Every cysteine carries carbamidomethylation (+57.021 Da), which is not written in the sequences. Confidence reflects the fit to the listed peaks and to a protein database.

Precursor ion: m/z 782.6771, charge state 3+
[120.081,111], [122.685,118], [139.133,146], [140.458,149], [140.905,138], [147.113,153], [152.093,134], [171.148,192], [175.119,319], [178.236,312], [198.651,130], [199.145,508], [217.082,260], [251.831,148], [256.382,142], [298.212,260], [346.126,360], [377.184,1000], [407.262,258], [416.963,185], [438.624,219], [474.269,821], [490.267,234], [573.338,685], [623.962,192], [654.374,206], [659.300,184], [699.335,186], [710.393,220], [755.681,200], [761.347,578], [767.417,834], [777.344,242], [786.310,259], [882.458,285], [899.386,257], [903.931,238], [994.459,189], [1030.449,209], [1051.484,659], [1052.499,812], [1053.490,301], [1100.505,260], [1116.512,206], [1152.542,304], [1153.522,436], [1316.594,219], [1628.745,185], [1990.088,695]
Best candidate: TDEMHTALMEASM(+15.99)DGHVEVAR
Match probability: 98%
Next best: none found
Modifications: oxidation on M13
Formula: C94H152N28O36S3
Theoretical neutral mass: 2345.0086 Da
Mass error: +0.4 ppm
Bonds covered: 12 of 20
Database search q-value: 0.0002
Neutral mass: 2345.009 Da
Residues whose order the peaks leave open: T1-D2, M4-A7, E10-A11, S12-M13, E18-A20
What each peak is:
767.42 y7
474.27 y4
573.34 y5
761.35 parent-CH4SO³⁺
346.13 b3
175.12 y1
882.46 y8
217.08 b2
786.31 b7
899.39 b8
710.39 y6
1316.59 y12
1030.45 b9
1116.51 y10

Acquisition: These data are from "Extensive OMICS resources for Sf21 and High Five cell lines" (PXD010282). The study's record names Spodoptera frugiperda and Trichoplusia ni. The proteins had been digested by trypsin. Charge deconvolution was applied to those fragments whose charge was readable.